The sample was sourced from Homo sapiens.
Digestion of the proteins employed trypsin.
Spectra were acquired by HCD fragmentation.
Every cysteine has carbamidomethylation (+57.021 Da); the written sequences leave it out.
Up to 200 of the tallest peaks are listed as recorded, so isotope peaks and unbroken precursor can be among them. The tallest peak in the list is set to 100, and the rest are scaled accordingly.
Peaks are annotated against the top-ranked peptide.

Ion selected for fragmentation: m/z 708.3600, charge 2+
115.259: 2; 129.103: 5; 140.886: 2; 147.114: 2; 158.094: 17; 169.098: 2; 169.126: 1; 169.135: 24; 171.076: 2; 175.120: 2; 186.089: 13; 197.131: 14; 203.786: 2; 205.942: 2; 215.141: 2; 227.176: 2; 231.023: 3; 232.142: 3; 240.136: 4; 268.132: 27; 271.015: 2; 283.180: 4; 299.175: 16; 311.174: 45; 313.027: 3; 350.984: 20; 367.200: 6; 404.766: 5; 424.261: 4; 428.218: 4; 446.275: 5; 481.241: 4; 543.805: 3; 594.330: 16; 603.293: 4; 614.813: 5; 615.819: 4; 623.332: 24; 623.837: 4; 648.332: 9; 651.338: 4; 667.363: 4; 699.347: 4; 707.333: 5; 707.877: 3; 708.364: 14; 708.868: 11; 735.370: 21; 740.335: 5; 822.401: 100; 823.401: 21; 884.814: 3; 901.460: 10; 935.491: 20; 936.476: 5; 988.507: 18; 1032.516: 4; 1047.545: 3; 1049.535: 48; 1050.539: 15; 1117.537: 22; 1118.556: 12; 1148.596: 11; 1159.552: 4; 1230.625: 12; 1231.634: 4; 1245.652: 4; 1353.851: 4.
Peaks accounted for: 175.120 (y1 +R), 232.142 (y2 +G), 446.275 (y4 +LT), 648.332 (y6 +SD), 735.370 (y7 +S), 822.401 (y8 +S), 935.491 (y9 +I), 1049.535 (y10 +N), 1148.596 (y11 +V), 1245.652 (y12 +P), 623.332 (y12^2), 171.076 (b2 +(ac)-GA), 268.132 (b3 +P), 367.200 (b4 +V), 481.241 (b5 +N), 594.330 (b6 +I), 158.094 (y1-NH3), 1032.516 (y10-NH3), 614.813 (y12-NH3^2), 240.136 (a3), 708.364 (parent^2), 169.098 (int. AP), 169.135 (int. PV-CO), 197.131 (int. PV), 215.141 (int. LT), 311.174 (int. PVN), 424.261 (int. PVNI), 623.837 (y12^2+i), 708.868 (parent^2+i), 823.401 (y8+i), 1050.539 (y10+i)
Assignment: (ac)-GAPVNISSSDLTGR
Confidence in the match: 90%
Other possibilities: none
Mods: acetylation on the N-terminus
Molecular formula: C58H98N18O23
Mass error: +0.2 ppm
Organism: Homo sapiens
Precursor neutral mass: 1414.705 Da
Order taken from the database: G1-A2, S9-D10, L11-T12